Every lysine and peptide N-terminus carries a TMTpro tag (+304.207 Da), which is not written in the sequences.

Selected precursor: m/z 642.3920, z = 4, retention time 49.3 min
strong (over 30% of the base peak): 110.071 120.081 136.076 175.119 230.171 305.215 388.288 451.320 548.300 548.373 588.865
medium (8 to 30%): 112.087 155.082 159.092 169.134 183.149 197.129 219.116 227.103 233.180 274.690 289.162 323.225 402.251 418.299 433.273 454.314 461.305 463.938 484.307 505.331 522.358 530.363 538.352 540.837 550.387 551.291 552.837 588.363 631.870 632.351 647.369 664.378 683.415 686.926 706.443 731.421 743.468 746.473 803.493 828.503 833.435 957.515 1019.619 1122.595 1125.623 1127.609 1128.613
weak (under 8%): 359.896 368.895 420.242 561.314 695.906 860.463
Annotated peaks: y1 at 451.32, y2 at 548.37, y2 2+ at 274.69, b1 at 433.27, b2 at 548.30, b3 at 647.37, b5 2+ at 588.87, b7 2+ at 686.93, b8 2+ at 743.47, y2-H2O at 530.36, b10-H2O 2+ at 828.50, intact tag at 305.22
Sequence: QDVPKPVLTSVM[+15.9949]VPK, 0.99
Modifications: oxidation on M12 | Elemental formula: C98[13C]21H203N21[15N]6O31S | From protein: Death-inducer obliterator 1 (DIDO1, Q9BTC0) | Location: 996-1010 | Species: Homo sapiens | Order not fixed by the main ion series: P4-K5, P6-V7, T9-V13

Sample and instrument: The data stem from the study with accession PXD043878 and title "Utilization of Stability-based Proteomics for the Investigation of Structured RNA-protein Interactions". Taxon: Homo sapiens. Conditions of this sample: strain: LNCaP; material: nuclear lysate. The protein sample was treated with trypsin for digestion. The fragmentation method was HCD, and the measurements were made on Orbitrap Exploris 480.